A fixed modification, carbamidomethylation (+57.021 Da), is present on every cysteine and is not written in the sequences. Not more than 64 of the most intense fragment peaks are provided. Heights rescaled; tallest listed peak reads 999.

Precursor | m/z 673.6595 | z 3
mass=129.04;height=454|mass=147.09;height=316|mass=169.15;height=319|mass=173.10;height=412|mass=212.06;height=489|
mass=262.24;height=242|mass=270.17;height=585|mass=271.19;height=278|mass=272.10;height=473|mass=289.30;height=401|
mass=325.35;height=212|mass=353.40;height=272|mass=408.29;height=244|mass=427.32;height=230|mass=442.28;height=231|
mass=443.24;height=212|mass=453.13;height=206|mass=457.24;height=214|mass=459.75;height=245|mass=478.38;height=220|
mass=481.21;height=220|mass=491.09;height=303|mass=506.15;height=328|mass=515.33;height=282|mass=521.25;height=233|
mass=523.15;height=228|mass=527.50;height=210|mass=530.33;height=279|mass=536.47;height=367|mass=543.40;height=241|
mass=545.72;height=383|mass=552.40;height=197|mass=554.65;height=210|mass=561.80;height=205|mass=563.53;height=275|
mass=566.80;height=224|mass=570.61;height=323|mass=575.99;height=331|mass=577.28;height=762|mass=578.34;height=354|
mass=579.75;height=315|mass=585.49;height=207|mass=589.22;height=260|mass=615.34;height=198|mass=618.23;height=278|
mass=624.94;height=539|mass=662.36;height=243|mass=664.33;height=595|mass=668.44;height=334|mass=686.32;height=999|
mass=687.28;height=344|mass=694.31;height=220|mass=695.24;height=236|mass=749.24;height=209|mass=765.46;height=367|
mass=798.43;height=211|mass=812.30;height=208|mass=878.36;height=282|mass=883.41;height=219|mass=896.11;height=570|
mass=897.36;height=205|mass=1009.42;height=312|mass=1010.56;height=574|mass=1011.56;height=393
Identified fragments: 129.04 = a_1+ or y_1-H2O+, 147.09 = y_1+, 442.28 = y_4+, 457.24 = y_8++, 506.15 = y_9++, 561.80 = b_10-H3PO4++, 589.22 = y_5+, 618.23 = b_11-H3PO4++, 686.32 = y_6+, 687.28 = y_6+ iso1, 695.24 = b_5+, 798.43 = b_7-H3PO4+, 878.36 = b_7-H2O+, 896.11 = b_7+, 1009.42 = b_8+, 1010.56 = y_9+, 1011.56 = y_9+ iso1
Assignment: RNT[Phospho]QDSNLPNIPFHASK
Assignment confidence: moderate, 70%
Other possibilities: RNTQDS[Phospho]NLPNIPFHASK - very low, 30%
Measured neutral mass: 2017.957 Da

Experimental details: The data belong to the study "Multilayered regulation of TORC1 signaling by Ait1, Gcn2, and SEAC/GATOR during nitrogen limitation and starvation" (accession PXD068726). The sample was prepared from Saccharomyces cerevisiae. Enzymatic digestion was performed using trypsin. What were the spectra measured on? Orbitrap Fusion Lumos. Fragment tolerance: 0.5 m/z.